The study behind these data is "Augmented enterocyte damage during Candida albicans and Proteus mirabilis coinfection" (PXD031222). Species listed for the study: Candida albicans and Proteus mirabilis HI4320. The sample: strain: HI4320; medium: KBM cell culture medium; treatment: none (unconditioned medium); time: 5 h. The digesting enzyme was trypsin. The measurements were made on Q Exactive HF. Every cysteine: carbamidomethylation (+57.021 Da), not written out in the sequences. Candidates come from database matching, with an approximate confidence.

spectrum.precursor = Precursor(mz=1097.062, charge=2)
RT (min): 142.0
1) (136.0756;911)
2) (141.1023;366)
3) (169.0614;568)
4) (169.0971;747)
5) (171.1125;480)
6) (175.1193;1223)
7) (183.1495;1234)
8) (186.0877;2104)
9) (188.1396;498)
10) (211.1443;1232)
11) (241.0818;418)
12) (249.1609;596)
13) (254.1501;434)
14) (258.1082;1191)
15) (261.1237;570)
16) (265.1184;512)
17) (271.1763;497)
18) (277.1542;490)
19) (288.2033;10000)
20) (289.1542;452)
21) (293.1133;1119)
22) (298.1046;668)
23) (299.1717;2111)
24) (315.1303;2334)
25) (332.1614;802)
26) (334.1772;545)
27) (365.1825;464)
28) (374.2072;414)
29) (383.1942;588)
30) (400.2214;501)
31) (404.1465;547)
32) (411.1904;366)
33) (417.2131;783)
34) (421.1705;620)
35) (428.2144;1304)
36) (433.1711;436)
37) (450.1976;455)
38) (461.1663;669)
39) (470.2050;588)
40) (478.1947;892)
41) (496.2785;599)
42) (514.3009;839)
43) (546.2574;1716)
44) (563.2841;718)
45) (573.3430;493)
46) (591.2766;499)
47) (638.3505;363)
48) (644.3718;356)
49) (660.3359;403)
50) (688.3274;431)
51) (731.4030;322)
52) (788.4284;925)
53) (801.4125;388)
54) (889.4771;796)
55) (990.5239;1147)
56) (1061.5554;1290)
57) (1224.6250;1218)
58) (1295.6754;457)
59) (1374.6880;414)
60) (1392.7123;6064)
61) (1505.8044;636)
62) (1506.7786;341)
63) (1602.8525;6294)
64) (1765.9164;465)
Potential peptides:
- IGQEYPLPAYATTGSAGLDLR 99%
Calculated mass: 2192.1113 Da; Intensity explained: 81%; Cleavages seen: 17 of 20; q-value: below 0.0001; Protein match: Deoxyuridine 5'-triphosphate nucleotidohydrolase (dut, B4F0W6); Protein's organism: Proteus mirabilis; Measured neutral mass: 2192.109 Da; Residues whose order the peaks leave open: I1-G2, G17-D19
Ion assignments: Imm-Y 136.0756, internal-PA-CO 141.1023, internal-PA 169.0971, b2 171.1125, y1 175.1193, internal-PL-CO 183.1495, internal-GQ 186.0877, internal-PL 211.1443, internal-QE 258.1082, internal-YP 261.1237, internal-EY-CO 265.1184, a3 271.1763, y2 288.2033, internal-EY 293.1133, b3 299.1717, internal-GQE 315.1303, internal-PAY 332.1614, internal-YPL 374.2072, a4 400.2214, b4-NH3 411.1904, internal-QEY 421.1705, b4 428.2144, internal-GQEY 478.1947, a5 563.2841, y5 573.3430, b5 591.2766, y6 644.3718, a6 660.3359, b6 688.3274, y7 731.4030, y8 788.4284, b7 801.4125, y9 889.4771, y10 990.5239, y11 1061.5554, y12 1224.6250, y13 1295.6754, y14-H2O 1374.6880, y14 1392.7123, y15 1505.8044, y16 1602.8525, y17 1765.9164